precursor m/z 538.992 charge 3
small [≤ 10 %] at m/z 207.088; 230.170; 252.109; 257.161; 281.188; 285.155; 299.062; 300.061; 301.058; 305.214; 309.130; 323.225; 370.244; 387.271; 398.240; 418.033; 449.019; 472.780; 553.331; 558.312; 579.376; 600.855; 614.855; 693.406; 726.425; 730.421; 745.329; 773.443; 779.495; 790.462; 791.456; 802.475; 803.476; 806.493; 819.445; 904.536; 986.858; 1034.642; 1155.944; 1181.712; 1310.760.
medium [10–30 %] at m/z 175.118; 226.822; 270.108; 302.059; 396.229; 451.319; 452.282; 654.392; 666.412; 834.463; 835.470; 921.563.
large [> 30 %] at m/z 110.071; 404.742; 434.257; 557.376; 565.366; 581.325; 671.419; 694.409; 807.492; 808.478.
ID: [+304.2071]-EFLIHNGLLVR [0.99]
Formula: C69[13C]7H124N18[15N]2O18
Calculated monoisotopic mass: 1613.9578 Da
Intensity explained: 75%
Bond coverage: 9 of 10
Protein: Predicted Zn-dependent protease (Bd0700, Q6MPY8)
Residues: 313-323
Precursor neutral mass: 1613.954 Da
Annotation: 110.071 imm H; 175.118 y1; 252.109 internal-HN; 257.161 y2-NH3; 285.155 internal-NGL; 305.214 whole tag; 309.130 internal-HNG; 370.244 y3-NH3; 387.271 y3; 396.229 y7-NH3^2; 398.240 internal-NGLL; 404.742 y7^2; 434.257 b1; 472.780 b5^2; 553.331 a2; 557.376 y5; 558.312 b7^2; 581.325 b2; 614.855 b8^2; 654.392 y6-NH3; 666.412 a3; 671.419 y6; 694.409 b3; 779.495 a4; 791.456 y7-NH3; 807.492 b4; 808.478 y7; 904.536 y8-NH3; 921.563 y8; 1034.642 y9; 1181.712 y10

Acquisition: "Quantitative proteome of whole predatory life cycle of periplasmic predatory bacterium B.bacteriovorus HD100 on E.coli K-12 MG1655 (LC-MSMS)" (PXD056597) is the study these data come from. Taxonomy: Bdellovibrio bacteriovorus HD100. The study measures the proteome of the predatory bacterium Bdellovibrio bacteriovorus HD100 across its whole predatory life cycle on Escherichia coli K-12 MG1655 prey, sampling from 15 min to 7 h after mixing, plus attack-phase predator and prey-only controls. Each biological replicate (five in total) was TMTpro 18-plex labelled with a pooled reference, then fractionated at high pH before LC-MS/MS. Recorded for this sample: strain: HD100 and K-12 MG1655; material: cell pellet; genotype: wild type; medium: Ca/HEPES buffer. Digest: trypsin. For these measurements the instrument was Orbitrap Fusion Lumos.